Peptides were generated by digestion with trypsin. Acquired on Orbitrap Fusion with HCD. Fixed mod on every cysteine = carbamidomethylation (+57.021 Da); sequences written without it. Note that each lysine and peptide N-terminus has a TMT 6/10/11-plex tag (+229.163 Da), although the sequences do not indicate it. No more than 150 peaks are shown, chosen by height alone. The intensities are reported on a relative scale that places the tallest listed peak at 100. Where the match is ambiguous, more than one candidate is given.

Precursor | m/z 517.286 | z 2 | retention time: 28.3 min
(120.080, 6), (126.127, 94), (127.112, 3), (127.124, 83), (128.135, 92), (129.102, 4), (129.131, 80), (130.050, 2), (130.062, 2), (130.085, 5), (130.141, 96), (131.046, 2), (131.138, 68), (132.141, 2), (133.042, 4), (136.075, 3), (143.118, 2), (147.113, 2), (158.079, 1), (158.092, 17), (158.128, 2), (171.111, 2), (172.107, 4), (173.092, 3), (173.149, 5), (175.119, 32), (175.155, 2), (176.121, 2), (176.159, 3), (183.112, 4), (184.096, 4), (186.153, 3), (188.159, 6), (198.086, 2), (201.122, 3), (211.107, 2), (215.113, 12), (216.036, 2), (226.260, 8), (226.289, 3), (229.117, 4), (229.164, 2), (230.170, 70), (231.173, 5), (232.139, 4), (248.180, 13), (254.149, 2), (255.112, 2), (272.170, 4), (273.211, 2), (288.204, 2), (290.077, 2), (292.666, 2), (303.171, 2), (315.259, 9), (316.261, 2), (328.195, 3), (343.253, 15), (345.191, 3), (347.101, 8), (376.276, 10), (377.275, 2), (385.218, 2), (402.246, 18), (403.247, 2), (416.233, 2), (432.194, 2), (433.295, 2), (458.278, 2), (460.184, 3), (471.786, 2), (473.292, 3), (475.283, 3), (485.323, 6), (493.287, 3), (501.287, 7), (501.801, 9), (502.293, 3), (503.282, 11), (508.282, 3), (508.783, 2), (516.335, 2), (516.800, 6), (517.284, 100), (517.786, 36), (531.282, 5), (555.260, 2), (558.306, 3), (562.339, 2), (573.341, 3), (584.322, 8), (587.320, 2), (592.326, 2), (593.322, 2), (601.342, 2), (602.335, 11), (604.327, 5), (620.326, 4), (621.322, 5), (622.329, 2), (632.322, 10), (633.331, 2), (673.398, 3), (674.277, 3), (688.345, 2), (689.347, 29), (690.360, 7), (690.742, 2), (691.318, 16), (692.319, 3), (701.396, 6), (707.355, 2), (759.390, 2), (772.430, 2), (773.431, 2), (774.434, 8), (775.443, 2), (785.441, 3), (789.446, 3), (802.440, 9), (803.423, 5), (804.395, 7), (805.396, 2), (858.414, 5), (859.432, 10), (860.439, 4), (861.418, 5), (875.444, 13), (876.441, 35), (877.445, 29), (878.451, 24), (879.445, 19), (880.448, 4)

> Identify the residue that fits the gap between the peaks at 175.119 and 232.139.
The spacing comes out at 57.020. That corresponds to glycine (G), residue mass 57.021.

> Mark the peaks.
175.119	y1 +R
232.139	y2 +G
402.246	y4 +GL
531.282	y5 +E
691.318	y6 +C
343.253	b1 +I
503.282	b2 +C
632.322	b3 +E
689.347	b4 +G
802.440	b5 +L
158.092	y1-NH3
215.113	y2-NH3
328.195	y3-NH3
385.218	y4-NH3
315.259	a1
475.283	a2
604.327	a3
774.434	a5
508.282	precursor-H2O^2
517.284	precursor^2
347.101	internal CEG
460.184	internal CEGL
133.042	imm C(cam)
230.170	tag ion
126.127	reporter
127.124	reporter
128.135	reporter
129.131	reporter
130.141	reporter
131.138	reporter
132.141	reporter 13C
176.121	y1 13C
231.173	tag ion 13C
316.261	a1 13C
403.247	y4 13C
508.783	precursor-H2O^2 13C
517.786	precursor^2 13C
633.331	b3 13C
692.319	y6 13C
775.443	a5 13C

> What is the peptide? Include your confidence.
ICEGLGR
Confidence: 0.99
Competing matches: -

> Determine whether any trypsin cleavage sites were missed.
Count: 0.

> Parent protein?
Tumor necrosis factor alpha-induced protein 8-like protein 1 (TNFAIP8L1, Q8WVP5), residues 173 to 179.